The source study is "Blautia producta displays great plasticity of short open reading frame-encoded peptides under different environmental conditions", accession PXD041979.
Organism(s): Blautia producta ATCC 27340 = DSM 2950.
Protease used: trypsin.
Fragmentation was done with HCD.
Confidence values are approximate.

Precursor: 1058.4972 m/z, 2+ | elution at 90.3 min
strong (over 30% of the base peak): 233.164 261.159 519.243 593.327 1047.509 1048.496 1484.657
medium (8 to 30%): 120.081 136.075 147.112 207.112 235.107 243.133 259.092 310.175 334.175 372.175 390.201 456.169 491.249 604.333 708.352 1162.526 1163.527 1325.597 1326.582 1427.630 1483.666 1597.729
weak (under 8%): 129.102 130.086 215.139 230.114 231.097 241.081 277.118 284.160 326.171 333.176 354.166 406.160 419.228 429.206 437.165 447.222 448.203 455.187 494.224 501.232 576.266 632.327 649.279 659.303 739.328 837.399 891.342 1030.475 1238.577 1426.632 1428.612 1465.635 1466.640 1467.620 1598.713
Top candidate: FIEEIGTYDPNQ[Deamidated]DPSVYK - 80% / FIEEIGTYDPN[Deamidated]QDPSVYK - 15%
Species: Blautia producta; Neutral mass: 2114.980 Da
Fragment annotation (top candidate): immonium F (120.08), y1-18 (129.10), y1-17 (130.09), immonium Y (136.08), y1 (147.11), internal-IE-28 (215.14), internal-EE-28 (231.10), a2 (233.16), internal-EE-18 (241.08), internal-IE (243.13), internal-EE (259.09), b2 (261.16), internal-PSV (284.16), y2 (310.18), internal-IEE-18 (354.17), internal-IEE (372.18), b3 (390.20), internal-GTYD (437.17), internal-PSVY (447.22), internal-DPNQ[Deamidated] (456.17), a4 (491.25), b4-18 (501.23), b4 (519.24), y5 (593.33), a5 (604.33), b5 (632.33), y6 (708.35), y7 (837.40), y9-18 (1030.48), y9 (1048.50), y10 (1163.53), y11 (1326.58), y12 (1427.63), y13-18 (1466.64), y13-17 (1467.62), y13 (1484.66), y14 (1597.73)